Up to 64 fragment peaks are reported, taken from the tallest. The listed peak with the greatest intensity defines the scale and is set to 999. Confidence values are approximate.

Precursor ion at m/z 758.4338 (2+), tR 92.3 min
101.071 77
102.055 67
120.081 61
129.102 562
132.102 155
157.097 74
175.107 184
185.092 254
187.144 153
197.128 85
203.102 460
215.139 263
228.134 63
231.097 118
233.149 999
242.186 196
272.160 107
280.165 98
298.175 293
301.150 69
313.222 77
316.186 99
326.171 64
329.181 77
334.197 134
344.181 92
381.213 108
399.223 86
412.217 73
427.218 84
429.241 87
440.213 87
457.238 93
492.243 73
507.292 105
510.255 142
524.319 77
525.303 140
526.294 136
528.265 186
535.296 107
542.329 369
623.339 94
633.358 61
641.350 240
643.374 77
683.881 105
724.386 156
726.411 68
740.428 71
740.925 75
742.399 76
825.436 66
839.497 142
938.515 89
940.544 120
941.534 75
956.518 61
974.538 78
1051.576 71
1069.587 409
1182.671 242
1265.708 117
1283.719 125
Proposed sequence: LKATQPSLTELTTL, confident, 99%
Monoisotopic mass: 1514.8556 Da
Bond coverage: 10 of 13
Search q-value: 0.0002
Source protein: Disks large-associated protein 1 (DLGAP1, O14490)
Location: 377-390
Measured neutral mass: 1514.853 Da
Fragment matches:
101.071: imm. Q
102.055: imm. E
132.102: y1
157.097: internal PS-CO
175.107: internal TT-CO
185.092: internal PS
203.102: internal TT
215.139: y2-H2O
231.097: internal TE
233.149: y2
242.186: b2
280.165: internal PSL-H2O
298.175: internal PSL
301.150: internal ATQ
313.222: b3
316.186: y3-H2O
326.171: internal LTE-H2O
334.197: y3
344.181: internal LTE
399.223: internal PSLT
524.319: b5-H2O
525.303: b5-NH3
526.294: b10-H2O(2+)
528.265: internal PSLTE
535.296: b10(2+)
542.329: b5
633.358: b12-H2O(2+)
641.350: internal PSLTEL
683.881: b13-H2O(2+)
726.411: b7
839.497: b8
940.544: b9
974.538: y9
1051.576: b10-H2O
1069.587: b10
1182.671: b11
1265.708: b12-H2O
1283.719: b12

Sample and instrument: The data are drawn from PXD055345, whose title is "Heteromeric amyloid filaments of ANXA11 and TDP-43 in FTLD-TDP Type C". The specimen is from Homo sapiens. Sample details: material: prefrontal cortex, sarkosyl-insoluble filament extract; clinical group: FTLD-TDP type C; extract: sarkosyl-insoluble, chymotrypsin digest; fraction: 1. Peptides were produced with chymotrypsin as the protease. Recorded with HCD fragmentation (instrument: Q Exactive Plus).